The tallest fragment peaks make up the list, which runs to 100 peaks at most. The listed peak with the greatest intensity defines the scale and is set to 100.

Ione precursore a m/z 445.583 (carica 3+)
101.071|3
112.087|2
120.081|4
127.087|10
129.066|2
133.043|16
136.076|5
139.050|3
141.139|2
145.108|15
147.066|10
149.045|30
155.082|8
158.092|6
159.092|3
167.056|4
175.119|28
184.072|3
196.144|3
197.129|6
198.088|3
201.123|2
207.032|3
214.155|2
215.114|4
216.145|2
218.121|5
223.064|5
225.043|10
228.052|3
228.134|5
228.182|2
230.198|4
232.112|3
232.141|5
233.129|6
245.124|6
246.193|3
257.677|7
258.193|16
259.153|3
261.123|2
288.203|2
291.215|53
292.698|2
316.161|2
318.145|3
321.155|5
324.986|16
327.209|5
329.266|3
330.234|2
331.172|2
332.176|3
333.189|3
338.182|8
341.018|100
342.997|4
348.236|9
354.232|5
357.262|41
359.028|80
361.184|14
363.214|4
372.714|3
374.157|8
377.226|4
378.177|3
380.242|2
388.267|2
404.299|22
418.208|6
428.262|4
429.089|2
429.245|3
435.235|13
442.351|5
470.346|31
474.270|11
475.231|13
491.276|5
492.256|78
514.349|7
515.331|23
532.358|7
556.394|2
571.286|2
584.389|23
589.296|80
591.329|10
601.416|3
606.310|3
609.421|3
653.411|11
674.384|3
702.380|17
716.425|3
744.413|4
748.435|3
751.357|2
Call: [iTRAQ4plex]-LVLNC[Carbamidomethyl]VGPYR
Confidence: very strong
Mods: an iTRAQ 4-plex tag on the N-terminus and carbamidomethylation on C5
Explained intensity: 33%
Bond coverage: 9 of 9
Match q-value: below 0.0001
Taxon: Mus musculus
Precursor neutral mass: 1333.727 Da
Fragment ions: 175.119 -> y1, 338.182 -> y2, 435.235 -> y3, 218.121 -> y3^2+, 492.256 -> y4, 591.329 -> y5, 751.357 -> y6, 258.193 -> b1, 357.262 -> b2, 470.346 -> b3, 584.389 -> b4, 744.413 -> b5, 158.092 -> y1-NH3, 321.155 -> y2-NH3, 418.208 -> y3-NH3, 475.231 -> y4-NH3, 230.198 -> a1, 329.266 -> a2, 442.351 -> a3, 556.394 -> a4, 716.425 -> a5, 318.145 -> internal GPY, 112.087 -> imm R-NH3, 133.043 -> imm C(cam), 136.076 -> imm Y, 145.108 -> whole tag

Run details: Sample origin: Mus musculus. Pooled sperm proteins reduced with DTT, alkylated with iodoacetamide, trypsin digested overnight, iTRAQ labelled; analysed on a Q Exactive. The enzyme used for digestion was trypsin. MS instrument: Q Exactive.